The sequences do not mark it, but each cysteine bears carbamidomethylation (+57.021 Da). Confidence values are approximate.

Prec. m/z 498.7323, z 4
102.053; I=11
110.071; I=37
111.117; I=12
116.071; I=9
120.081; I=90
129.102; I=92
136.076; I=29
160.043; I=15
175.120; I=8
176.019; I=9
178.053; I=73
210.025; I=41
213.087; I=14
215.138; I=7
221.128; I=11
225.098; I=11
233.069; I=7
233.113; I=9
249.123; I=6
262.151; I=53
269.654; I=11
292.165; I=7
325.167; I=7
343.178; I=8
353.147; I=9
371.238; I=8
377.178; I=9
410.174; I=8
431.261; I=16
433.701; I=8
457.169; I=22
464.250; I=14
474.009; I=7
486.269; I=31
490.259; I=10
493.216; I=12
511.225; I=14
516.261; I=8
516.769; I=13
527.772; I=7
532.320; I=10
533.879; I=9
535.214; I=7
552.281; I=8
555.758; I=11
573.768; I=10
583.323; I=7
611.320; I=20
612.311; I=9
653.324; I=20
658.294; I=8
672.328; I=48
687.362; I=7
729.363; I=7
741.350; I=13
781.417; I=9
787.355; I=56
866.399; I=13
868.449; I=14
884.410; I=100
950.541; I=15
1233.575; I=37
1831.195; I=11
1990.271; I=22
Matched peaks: 175.120 [y1]; 262.151 [y2]; 377.178 [y3]; 490.259 [y4]; 653.324 [y5]; 781.417 [y6]; 868.449 [y7]; 516.261 [y8++]; 573.768 [y9++]; 1233.575 [y10]; 741.350 [y12++]; 884.410 [y15++]; 225.098 [b2]; 410.174 [b4]; 511.225 [b5]; 658.294 [b6]; 493.216 [b5-H2O]; 221.128 [internal TF-CO]; 249.123 [internal TF]; 292.165 [internal KY]; 110.071 [H immonium]; 120.081 [F immonium]; 136.076 [Y immonium]
Proposed sequence: HSQGTFTSDYSKYLDSR
Estimated probability: 0.99
Elemental formula: C86H126N24O31
Monoisotopic mass: 1990.9021 Da
Mass error: -1.0 ppm
Backbone bonds with an ion: 14 of 16
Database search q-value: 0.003
From protein: Pro-glucagon (GCG, P01275)
Organism: Homo sapiens

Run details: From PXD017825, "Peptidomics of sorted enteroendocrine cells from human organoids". Sample: Homo sapiens. FACS-sorted cells collected in 6 M guanidine HCl, freeze-thawed, 80% acetonitrile precipitation, aqueous phase SPE, reduction and alkylation; nano LC-MS/MS on Q Exactive Plus, data-dependent acquisition, PEAKS search. Conditions of this sample: strain: hGLU-Venus ileal organoid line; material: FACS-sorted cells from ileal organoids; genotype: Venus knock-in at proglucagon locus; extract: peptide extract (acetonitrile precipitation, SPE, reduced and alkylated). Was there a digestion step? No, the peptides were measured without protease treatment.